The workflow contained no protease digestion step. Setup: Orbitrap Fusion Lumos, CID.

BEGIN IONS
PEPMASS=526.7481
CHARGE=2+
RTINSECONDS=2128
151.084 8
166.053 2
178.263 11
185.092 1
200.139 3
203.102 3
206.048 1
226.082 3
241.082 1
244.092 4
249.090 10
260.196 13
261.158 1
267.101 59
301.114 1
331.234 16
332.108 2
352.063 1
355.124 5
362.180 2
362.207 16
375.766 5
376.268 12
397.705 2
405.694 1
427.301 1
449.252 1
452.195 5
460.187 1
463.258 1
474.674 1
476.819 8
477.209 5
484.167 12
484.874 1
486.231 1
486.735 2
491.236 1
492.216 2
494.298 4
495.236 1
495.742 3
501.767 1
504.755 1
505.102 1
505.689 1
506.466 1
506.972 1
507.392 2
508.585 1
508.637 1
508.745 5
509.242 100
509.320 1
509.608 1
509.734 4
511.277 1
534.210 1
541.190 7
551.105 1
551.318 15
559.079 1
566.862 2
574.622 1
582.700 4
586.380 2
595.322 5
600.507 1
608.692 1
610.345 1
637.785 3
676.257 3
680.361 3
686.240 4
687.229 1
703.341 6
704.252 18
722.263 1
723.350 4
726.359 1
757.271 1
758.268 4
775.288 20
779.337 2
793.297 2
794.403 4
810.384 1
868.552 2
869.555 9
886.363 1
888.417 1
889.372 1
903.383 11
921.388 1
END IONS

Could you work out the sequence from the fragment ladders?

Precursor m/z 526.7481, charge 2+, neutral mass 1051.482 Da.

Stepping through the y ions from the C-terminus, beginning from water plus a proton (19.018):
y2 260.196: +241.178 = perhaps K + L/I (order unknown)
y3 331.234: +71.038 = A
y4 494.298: +163.064 = Y
y5 551.318: +57.020 = G
y6 680.361: +129.043 = E
y7 794.403: +114.042 = N
Between the last y ion and the whole peptide (MH+): 258.09 = perhaps E + E

b fragments, read from the N-terminus, starting with one proton (1.007):
b 722.263: +721.256 = a gap that this step does not resolve
b 793.297: +71.034 = A
b 921.388: +128.091 = K
The last b ion falls 113.09 short of MH+ minus water, which corresponds to L/I

From these steps alone: [258.09 Da]NEGYAKL. Mass does not tell L from I, so L stands for either.

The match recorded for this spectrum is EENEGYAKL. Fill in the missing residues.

The gap of 258.09 is EE, calculated 258.085.
Calculated mass 1051.482 Da; observed 1051.482 Da.

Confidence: 0.99
Explained peaks: b2-H2O = 241.08; y2 = 260.20; internal NEG = 301.11; y3 = 331.23; b3-H2O = 355.12; y7++ = 397.71; b8-H2O++ = 452.20; b4-H2O = 484.17; y4 = 494.30; b5-H2O = 541.19; y5 = 551.32; y6 = 680.36; b6-H2O = 704.25; b6 = 722.26; b7-H2O = 775.29; b7 = 793.30; y7 = 794.40; b8-H2O = 903.38; b8 = 921.39